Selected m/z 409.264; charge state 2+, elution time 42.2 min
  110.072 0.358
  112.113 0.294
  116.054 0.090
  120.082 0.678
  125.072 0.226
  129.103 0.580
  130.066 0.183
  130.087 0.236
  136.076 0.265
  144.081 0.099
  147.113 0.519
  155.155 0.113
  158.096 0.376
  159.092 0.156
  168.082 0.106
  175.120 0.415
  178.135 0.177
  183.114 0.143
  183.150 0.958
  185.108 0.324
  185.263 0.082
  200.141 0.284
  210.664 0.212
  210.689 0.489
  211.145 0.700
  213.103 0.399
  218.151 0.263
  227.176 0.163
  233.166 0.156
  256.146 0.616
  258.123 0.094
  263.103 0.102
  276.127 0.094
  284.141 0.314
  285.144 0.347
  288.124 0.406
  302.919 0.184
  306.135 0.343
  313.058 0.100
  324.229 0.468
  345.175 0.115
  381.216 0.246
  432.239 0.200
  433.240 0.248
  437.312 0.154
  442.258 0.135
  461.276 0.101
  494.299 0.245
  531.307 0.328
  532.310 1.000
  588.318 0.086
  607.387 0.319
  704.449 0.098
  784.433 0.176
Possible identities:
- [Delta:H(2)C(2)]-LAILYAK, fairly confident, 90%
Monoisotopic mass: 816.5109 Da
Intensity explained: 36%
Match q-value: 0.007
Measured neutral mass: 816.513 Da
Order taken from the database: L1-A2
Marked peaks:
* 112.113 = a1
* 129.103 = y1-H2O
* 130.087 = y1-NH3
* 136.076 = imm Y
* 147.113 = y1
* 183.150 = a2
* 200.141 = y2-H2O
* 211.145 = b2
* 218.151 = y2
* 324.229 = b3
* 381.216 = y3
* 437.312 = b4
* 461.276 = int. AILY
* 494.299 = y4
* 607.387 = y5

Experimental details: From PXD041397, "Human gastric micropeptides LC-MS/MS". Sample organism: Homo sapiens. Tissue powder lysed in urea/thiourea buffer, ultrafiltration (3-10 kDa and <3 kDa fractions), trypsin digestion, C18 nanoLC, Orbitrap data-dependent MS/MS. The proteins were cleaved with trypsin. Spectrometer: Orbitrap Fusion Lumos.